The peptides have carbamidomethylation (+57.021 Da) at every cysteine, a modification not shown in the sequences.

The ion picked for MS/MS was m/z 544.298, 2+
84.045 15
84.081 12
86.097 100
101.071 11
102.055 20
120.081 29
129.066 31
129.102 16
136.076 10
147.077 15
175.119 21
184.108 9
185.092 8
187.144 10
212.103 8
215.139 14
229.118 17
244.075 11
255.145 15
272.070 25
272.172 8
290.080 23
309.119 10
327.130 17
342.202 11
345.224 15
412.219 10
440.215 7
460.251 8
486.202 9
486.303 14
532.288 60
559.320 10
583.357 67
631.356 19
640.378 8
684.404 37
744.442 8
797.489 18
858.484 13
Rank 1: QTNLVPYPR (confident)
Precursor neutral mass: 1086.581 Da | Residues whose order the peaks leave open: Q1-T2, P6-Y7
Assigned peaks: 175.119 y(1); 272.172 y(2); 532.288 y(4); 631.356 y(5); 744.442 y(6); 858.484 y(7); 255.145 y(2)-NH3; 212.103 b(2)-H2O; 327.130 b(3)-NH3; 440.215 b(4)-NH3; 101.071 a(1); 84.045 imm(Q-NH3); 86.097 imm(L/I); 136.076 imm(Y)

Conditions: Cleavage enzyme: trypsin. Source instrument: Q Exactive.